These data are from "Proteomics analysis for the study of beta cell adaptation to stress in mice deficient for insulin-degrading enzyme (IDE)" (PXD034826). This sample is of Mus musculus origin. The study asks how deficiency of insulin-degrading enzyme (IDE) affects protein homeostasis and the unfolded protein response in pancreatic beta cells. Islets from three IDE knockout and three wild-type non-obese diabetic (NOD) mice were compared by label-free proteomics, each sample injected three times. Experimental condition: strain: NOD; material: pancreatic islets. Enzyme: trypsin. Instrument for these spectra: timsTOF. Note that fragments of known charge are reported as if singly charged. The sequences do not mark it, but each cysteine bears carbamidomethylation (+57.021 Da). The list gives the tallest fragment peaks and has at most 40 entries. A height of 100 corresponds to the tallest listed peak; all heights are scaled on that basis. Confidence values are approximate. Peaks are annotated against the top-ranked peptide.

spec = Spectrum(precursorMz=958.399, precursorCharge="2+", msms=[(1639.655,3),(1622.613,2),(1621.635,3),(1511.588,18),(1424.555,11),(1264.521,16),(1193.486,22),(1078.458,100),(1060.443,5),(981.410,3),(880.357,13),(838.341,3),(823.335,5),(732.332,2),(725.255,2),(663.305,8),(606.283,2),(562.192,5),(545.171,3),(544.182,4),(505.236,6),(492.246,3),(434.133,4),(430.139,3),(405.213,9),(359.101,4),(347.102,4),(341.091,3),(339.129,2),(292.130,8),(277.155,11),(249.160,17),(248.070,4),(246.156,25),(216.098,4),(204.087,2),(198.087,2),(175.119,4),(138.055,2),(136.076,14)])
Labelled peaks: 175.119 -> y1, 246.156 -> y2, 505.236 -> y5, 606.283 -> y6, 663.305 -> y7, 823.335 -> y8, 880.357 -> y9, 981.410 -> y10, 1078.458 -> y11, 1193.486 -> y12, 1264.521 -> y13, 1424.555 -> y14, 1511.588 -> y15, 1639.655 -> y16, 277.155 -> b2, 405.213 -> b3, 492.246 -> b4, 838.341 -> b7, 1060.443 -> y11-18, 1621.635 -> y16-18, 1622.613 -> y16-17, 249.160 -> a2, 198.087 -> internal QS-18, 216.098 -> internal QS, 248.070 -> internal SC, 292.130 -> internal YQ, 347.102 -> internal CAD, 434.133 -> internal SCAD, 136.076 -> immonium Y
Proposed sequence: LYQSCADPTGCGTGSDAR (confident)
Modified residues: only the fixed ones
Intensity explained: 91%
Cleavages seen: 14 of 17
Species: Mus musculus
Order taken from the database: L1-Y2, G14-D16